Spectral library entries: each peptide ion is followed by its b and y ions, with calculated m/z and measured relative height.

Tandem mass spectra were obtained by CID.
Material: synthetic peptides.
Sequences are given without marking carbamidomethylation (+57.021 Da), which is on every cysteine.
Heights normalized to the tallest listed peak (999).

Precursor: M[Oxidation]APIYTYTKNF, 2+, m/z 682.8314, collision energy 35
219.080	140	b(2)
280.129	110	y(2)
316.133	10	b(3)
408.224	110	y(3)
429.217	140	b(4)
468.727	20	y(7)++
509.272	160	y(4)
525.269	20	y(8)++
543.270	90	b(9)++
573.795	999	y(9)++
592.280	280	b(5)
600.292	659	b(10)++
609.314	280	y(10)++
672.335	120	y(5)
693.328	80	b(6)
773.383	320	y(6)
856.391	120	b(7)
936.446	350	y(7)
957.439	140	b(8)
1049.530	30	y(8)
1085.534	310	b(9)
1146.583	909	y(9)
1199.577	30	b(10)
1217.620	130	y(10)

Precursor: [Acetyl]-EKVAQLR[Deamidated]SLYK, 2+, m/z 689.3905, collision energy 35
299.663	30	b(5)++
300.155	80	b(2)
310.176	130	y(2)
356.205	10	b(6)++
399.224	300	b(3)
423.260	90	y(3)
470.261	130	b(4)
478.264	20	b(8)++
490.282	20	y(8)++
510.292	999	y(4)
534.806	20	b(9)++
539.816	130	y(9)++
598.320	70	b(5)
603.864	490	y(10)++
616.338	20	b(10)++
667.377	849	y(5)
711.404	110	b(6)
780.461	250	y(6)
868.489	60	b(7)
908.520	260	y(7)
955.521	30	b(8)
979.557	799	y(8)
1068.605	70	b(9)
1078.625	350	y(9)
1206.720	10	y(10)
1231.668	100	b(10)

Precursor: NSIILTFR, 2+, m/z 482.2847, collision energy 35
202.082	90	b(2)
315.166	529	b(3)
322.187	70	y(2)
381.747	20	y(6)++
423.235	180	y(3)
425.263	20	y(7)++
428.250	190	b(4)
536.319	390	y(4)
541.334	80	b(5)
642.382	40	b(6)
649.403	999	y(5)
762.487	290	y(6)

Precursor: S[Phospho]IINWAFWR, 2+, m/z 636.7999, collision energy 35
281.090	70	b(2)
361.198	360	y(2)
394.174	220	b(3)
496.759	140	y(7)++
508.217	659	b(4)
579.304	999	y(4)
694.296	250	b(5)
765.333	410	b(6)
879.426	619	y(6)
912.402	50	b(7)
992.510	180	y(7)
1098.481	50	b(8)

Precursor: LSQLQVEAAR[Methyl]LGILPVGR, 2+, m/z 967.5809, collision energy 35
329.182	90	b(3)
428.262	350	y(4)
442.266	310	b(4)
497.830	30	y(9)++
533.348	70	y(10)++
541.346	240	y(5)
555.817	180	b(10)++
568.867	999	y(11)++
570.325	90	b(5)
612.359	20	b(11)++
633.388	70	y(12)++
640.870	40	b(12)++
654.430	100	y(6)
669.393	80	b(6)
682.922	70	y(13)++
697.412	30	b(13)++
711.451	450	y(7)
746.952	90	y(14)++
753.954	40	b(14)++
798.436	60	b(7)
802.480	30	b(15)++
803.494	230	y(15)++
824.535	589	y(8)
852.014	60	b(16)++
867.523	130	y(16)++
869.473	100	b(8)
880.525	20	b(17)++
911.039	120	y(17)++
940.510	110	b(9)
994.652	50	y(9)
1065.689	70	y(10)
1110.627	130	b(10)
1136.726	230	y(11)
1223.711	140	b(11)
1265.769	70	y(12)
1280.732	80	b(12)
1364.837	30	y(13)
1393.816	220	b(13)
1492.896	729	y(14)
1506.900	559	b(14)
1703.021	30	b(16)
1760.043	170	b(17)

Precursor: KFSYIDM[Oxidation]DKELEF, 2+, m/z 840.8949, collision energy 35
276.171	39	b(2)
295.129	13	y(2)
363.203	26	b(3)
408.213	13	y(3)
464.210	26	y(7)++
526.266	65	b(4)
537.255	13	y(4)
572.771	13	b(9)++
637.292	78	b(10)++
639.350	272	b(5)
665.350	130	y(5)
693.834	337	b(11)++
703.313	26	y(11)++
754.377	350	b(6)
758.355	999	b(12)++
776.847	39	y(12)++
780.377	52	y(6)
901.412	52	b(7)
927.413	208	y(7)
1016.439	208	b(8)
1042.440	156	y(8)
1144.534	91	b(9)
1155.524	78	y(9)
1273.577	91	b(10)
1318.587	39	y(10)
1386.661	104	b(11)
1405.619	104	y(11)
1552.688	65	y(12)

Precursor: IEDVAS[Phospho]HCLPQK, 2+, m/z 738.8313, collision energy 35
243.134	40	b(2)
275.171	30	y(2)
358.161	160	b(3)
372.224	999	y(3)
391.703	30	y(6)++
416.665	20	b(7)++
457.229	120	b(4)
475.202	40	y(7)++
485.308	150	y(4)
496.681	50	b(8)++
510.720	110	y(8)++
528.266	70	b(5)
553.223	50	b(9)++
560.254	230	y(9)++
601.749	10	b(10)++
617.768	649	y(10)++
645.339	330	y(5)
665.779	30	b(11)++
682.289	220	y(11)++
695.265	210	b(6)
782.398	160	y(6)
832.324	30	b(7)
949.396	170	y(7)
992.354	120	b(8)
1020.433	170	y(8)
1105.438	949	b(9)
1119.502	20	y(9)
1234.529	30	y(10)
1330.550	120	b(11)

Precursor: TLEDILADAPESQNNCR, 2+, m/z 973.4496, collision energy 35
335.150	10	y(2)
449.193	20	y(3)
459.209	30	b(4)
563.235	90	y(4)
572.293	70	b(5)
685.377	110	b(6)
687.807	10	y(12)++
691.294	40	y(5)
744.349	20	y(13)++
756.414	140	b(7)
778.326	170	y(6)
801.862	10	y(14)++
866.384	50	y(15)++
871.441	210	b(8)
907.369	40	y(7)
942.478	490	b(9)
1004.421	999	y(8)
1039.531	60	b(10)
1075.458	400	y(9)
1168.573	50	b(11)
1190.485	370	y(10)
1255.605	20	b(12)
1261.523	340	y(11)
1374.607	150	y(12)
1383.664	40	b(13)
1487.691	20	y(13)
1497.707	20	b(14)
1611.750	20	b(15)
1771.780	10	b(16)

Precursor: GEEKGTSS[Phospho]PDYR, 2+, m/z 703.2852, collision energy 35
316.114	30	b(3)
338.182	999	y(2)
444.209	30	b(4)
453.209	10	y(3)
501.230	50	b(5)
545.732	100	y(9)++
550.262	390	y(4)
602.278	100	b(6)
610.253	160	y(10)++
674.774	40	y(11)++
689.310	90	b(7)
717.260	30	y(5)
804.292	70	y(6)
856.308	70	b(8)
905.340	20	y(7)
953.361	120	b(9)
962.362	190	y(8)
1068.388	370	b(10)
1090.456	20	y(9)
1231.451	40	b(11)

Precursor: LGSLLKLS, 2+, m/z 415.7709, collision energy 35
171.113	390	b(2)
219.134	372	y(2)
230.660	34	y(4)++
258.145	186	b(3)
287.202	51	y(5)++
330.718	271	y(6)++
347.229	339	y(3)
359.229	203	y(7)++
363.250	356	b(7)++
371.229	322	b(4)
460.313	999	y(4)
484.313	220	b(5)
573.397	186	y(5)
612.408	305	b(6)
660.429	813	y(6)
717.451	440	y(7)
725.492	711	b(7)

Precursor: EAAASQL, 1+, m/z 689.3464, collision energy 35
260.160	120	y(2)
272.124	20	b(3)
343.161	90	b(4)
347.193	300	y(3)
418.230	160	y(4)
430.193	250	b(5)
489.267	320	y(5)
558.252	999	b(6)
560.304	20	y(6)

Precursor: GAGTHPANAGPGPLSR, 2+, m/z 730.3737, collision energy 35
424.194	210	b(5)
472.288	10	y(4)
494.733	10	b(12)++
518.780	30	y(11)++
587.310	90	y(12)++
592.284	30	b(7)
626.362	80	y(6)
637.834	40	y(13)++
666.344	70	y(14)++
683.383	150	y(7)
701.863	70	y(15)++
706.327	40	b(8)
754.421	60	y(8)
777.364	70	b(9)
834.385	50	b(10)
868.464	70	y(9)
939.501	60	y(10)
988.460	10	b(12)
1036.553	999	y(11)
1173.612	40	y(12)
1198.596	20	b(14)
1285.628	10	b(15)

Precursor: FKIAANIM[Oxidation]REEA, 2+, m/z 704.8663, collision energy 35
276.171	160	b(2)
389.255	170	b(3)
460.292	110	b(4)
504.241	110	y(4)
531.329	140	b(5)
567.285	20	y(10)++
595.821	240	b(10)++
631.332	90	y(11)++
645.372	40	b(6)
651.277	200	y(5)
660.342	999	b(11)++
758.456	80	b(7)
764.361	90	y(6)
878.404	230	y(7)
905.491	40	b(8)
949.441	280	y(8)
1020.478	470	y(9)
1061.592	30	b(9)
1133.562	440	y(10)
1190.635	20	b(10)

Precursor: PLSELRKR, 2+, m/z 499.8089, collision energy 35
175.119	341	y(1)
211.144	97	b(2)
286.703	122	y(4)++
298.176	49	b(3)
303.214	122	y(2)
394.741	219	y(6)++
412.753	49	b(7)++
427.219	122	b(4)
451.283	195	y(7)++
459.315	49	y(3)
540.303	49	b(5)
572.399	341	y(4)
696.404	97	b(6)
701.442	49	y(5)
788.474	146	y(6)
824.499	999	b(7)